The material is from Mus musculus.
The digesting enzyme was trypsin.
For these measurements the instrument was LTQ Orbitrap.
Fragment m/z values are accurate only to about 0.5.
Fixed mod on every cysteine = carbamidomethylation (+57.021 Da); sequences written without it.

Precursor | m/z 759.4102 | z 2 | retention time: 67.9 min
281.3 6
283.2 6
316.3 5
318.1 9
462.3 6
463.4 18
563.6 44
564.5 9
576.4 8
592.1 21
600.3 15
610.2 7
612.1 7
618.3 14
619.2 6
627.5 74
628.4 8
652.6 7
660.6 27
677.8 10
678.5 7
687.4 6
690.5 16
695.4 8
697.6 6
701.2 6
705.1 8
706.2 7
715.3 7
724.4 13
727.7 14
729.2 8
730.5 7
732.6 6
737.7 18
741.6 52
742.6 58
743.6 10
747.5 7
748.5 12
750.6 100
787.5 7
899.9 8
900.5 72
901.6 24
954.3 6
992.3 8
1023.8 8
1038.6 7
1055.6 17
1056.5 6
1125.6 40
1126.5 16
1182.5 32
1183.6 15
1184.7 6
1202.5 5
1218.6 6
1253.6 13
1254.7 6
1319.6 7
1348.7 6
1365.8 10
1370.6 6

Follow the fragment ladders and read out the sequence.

The precursor at m/z 759.4102 with charge 2+ has a neutral mass of 1516.806 Da.

For the y series, read from the C-terminus and start from water plus a proton (19.018):
y2 316.3: +297.3 = maybe C(+57.02) + H; order not shown
y3 463.4: +147.1 = F
y4 576.4: +113.0 = L/I
y5 690.5: +114.1 = N
y7 900.5: +210.0 = maybe L/I + P; order not shown
y9 1125.6: +225.1 = maybe K/Q + P; order not shown
y10 1182.5: +56.9 = G
y11 1253.6: +71.1 = A
MH+ exceeds the last y ion by 264.2, corresponding to maybe T + Y; order not shown

b ions in order from the N-terminus, measured from a proton (1.007):
b(n) 618.3: +617.3 = a gap (residues unknown)
b(n) 715.3: +97.0 = P
b(n) 1055.6: +340.3 = a gap (residues unknown)
b(n) 1202.5: +146.9 = F
b(n) 1365.8: +163.3 = Y
Taking water and the last b ion from MH+ leaves 134.0 = a gap (residues unknown)

Given the precursor mass, the b ion at 715.3 and the y ion at 690.5 break bonds that are 113.0 apart: L/I

What the steps support is <264.2>AG<225.1>PLNLFY<134.0>; they leave the rest open. Each L may be isoleucine.

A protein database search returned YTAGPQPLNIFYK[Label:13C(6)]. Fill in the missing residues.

- YT: calculated 264.111, observed 264.2
- PQ: calculated 225.111, observed 225.1
- K[Label:13C(6)]: calculated 134.115, observed 134.0
The peptide's calculated mass is 1516.802 Da.

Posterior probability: 99%
Matched peaks:
316.3 y2
463.4 y3
576.4 y4
690.5 y5
900.5 y7
1125.6 y9
563.6 y9²⁺
1182.5 y10
592.1 y10²⁺
1253.6 y11
627.5 y11²⁺
677.8 y12²⁺
618.3 b6
715.3 b7
1055.6 b10
1202.5 b11
1365.8 b12
318.1 b3-H2O
600.3 b6-H2O
1038.6 b10-NH3
1348.7 b12-NH3
462.3 a5
687.4 a7
750.6 parent-H2O²⁺
619.2 b6+i
901.6 y7+i
1056.5 b10+i
1126.5 y9+i
1183.6 y10+i
1254.7 y11+i